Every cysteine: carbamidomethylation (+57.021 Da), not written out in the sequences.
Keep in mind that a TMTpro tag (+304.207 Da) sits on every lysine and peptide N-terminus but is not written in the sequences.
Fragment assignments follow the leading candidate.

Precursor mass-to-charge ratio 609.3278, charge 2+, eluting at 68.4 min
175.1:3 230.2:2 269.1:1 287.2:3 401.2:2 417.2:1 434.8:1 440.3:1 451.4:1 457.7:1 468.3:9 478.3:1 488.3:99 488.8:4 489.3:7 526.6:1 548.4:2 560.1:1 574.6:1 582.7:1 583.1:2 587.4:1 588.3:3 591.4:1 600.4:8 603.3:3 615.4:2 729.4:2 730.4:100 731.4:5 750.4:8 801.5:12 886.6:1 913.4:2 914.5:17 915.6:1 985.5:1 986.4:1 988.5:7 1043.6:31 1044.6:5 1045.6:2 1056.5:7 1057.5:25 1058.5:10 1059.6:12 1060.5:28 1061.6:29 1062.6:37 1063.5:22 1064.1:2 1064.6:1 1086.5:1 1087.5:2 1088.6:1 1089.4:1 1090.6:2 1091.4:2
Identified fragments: 175.1 y1, 488.3 y4, 603.3 y5, 750.4 y6, 468.3 b1, 730.4 b3, 801.5 b4, 914.5 b5, 1043.6 b6, 287.2 y2-NH3, 600.4 parent-H2O 2+, 731.4 b3 iso1, 915.6 b5 iso1, 1044.6 b6 iso1
Proposed sequence: YFDAIER
Conf.: 99%
Modifications: only the fixed ones
Chemical formula: C50[13C]7H85N11[15N]2O16
Matched intensity: 56%
Cleavages seen: 6 of 6
Protein: Aminopeptidase N (KY5_2765, A0A291Q8I6)
Species: Streptomyces formicae
Order not shown by the fragments: none

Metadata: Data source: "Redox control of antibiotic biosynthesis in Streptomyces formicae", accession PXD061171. The material is from Streptomyces formicae. Peptides were generated by digestion with trypsin. Spectra from Orbitrap Eclipse, fragmentation method CID. MS2 resolution: low (0.5 m/z tolerance).